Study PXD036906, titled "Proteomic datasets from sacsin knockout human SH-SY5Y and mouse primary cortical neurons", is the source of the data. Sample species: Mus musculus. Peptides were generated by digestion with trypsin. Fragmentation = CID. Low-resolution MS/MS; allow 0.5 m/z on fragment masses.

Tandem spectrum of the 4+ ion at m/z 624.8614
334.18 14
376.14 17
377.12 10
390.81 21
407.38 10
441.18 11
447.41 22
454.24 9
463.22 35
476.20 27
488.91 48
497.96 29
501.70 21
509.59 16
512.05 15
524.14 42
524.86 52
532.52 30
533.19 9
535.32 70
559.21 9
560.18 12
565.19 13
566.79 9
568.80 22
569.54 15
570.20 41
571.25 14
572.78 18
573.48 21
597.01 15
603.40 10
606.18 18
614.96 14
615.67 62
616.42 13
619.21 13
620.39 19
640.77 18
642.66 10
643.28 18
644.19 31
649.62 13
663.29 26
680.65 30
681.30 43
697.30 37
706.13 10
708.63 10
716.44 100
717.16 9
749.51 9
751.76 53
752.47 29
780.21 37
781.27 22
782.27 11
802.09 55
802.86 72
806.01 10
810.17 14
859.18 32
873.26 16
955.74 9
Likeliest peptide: [+229.1629]-AGVLPLLTAAITQHGQHADVVR, 0.99
PTMs: a TMT 6/10/11-plex tag on the N-terminus; Molecular formula: C108[13C]4H187N32[15N]O31; Monoisotopic mass: 2495.4175 Da; Backbone bonds with an ion: 7 of 21; From protein: Armadillo repeat-containing protein 6 (Armc6, Q8BNU0); Position in protein: 194-215
Matched peaks: {"y13 2+": 716.44, "y15 2+": 802.86, "y15 3+": 535.32, "y14 2+": 751.76, "y12 2+": 681.30, "b4": 570.20, "y16 2+": 859.18, "b4 isotope": 571.25, "y5": 559.21}